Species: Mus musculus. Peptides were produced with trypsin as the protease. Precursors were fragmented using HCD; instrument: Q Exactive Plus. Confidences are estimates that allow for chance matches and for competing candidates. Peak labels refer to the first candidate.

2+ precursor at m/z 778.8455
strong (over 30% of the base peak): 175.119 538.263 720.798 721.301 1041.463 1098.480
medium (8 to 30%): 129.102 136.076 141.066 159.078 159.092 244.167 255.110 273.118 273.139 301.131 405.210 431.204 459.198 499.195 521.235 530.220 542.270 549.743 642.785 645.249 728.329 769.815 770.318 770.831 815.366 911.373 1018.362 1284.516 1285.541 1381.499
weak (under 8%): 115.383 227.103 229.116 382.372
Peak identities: 175.119: y1+ +R; 405.210: y3+ +TE; 542.270: y4+ +H; 728.329: y6+ +GE; 815.366: y7+ +S; 1041.463: y9+ +PE; 521.235: y9++; 1098.480: y10+ +G; 549.743: y10++; 642.785: y11++ +W; 159.078: b2+ +GT; 273.118: b3+ +N; 459.198: b4+ +W; 141.066: b2-H2O+; 255.110: b3-H2O+; 499.195: b5-NH3+; 431.204: a4+; 770.318: precursor-NH3++; 227.103: int. PE; 301.131: int. NW; 159.092: immonium W
Peptide matches:
- GTNWGPESGEHTER 99%
PTMs: none; Elemental formula: C64H93N21O25; Monoisotopic mass: 1555.6651 Da; Mass error: +7.3 ppm; Explained intensity: 62%; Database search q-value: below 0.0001; Taxon: Mus musculus; Observed mass: 1555.676 Da; Order not shown by the fragments: G1-T2, P6-E7, G9-E10, T12-E13
Likely also present: DREEDEEDAYER, charge 2, m/z 778.31; its peaks: 530.220: b4+; 538.263: y4+; 645.249: b5+; 911.373: y7+; 1018.362: b8+; 1381.499: b11+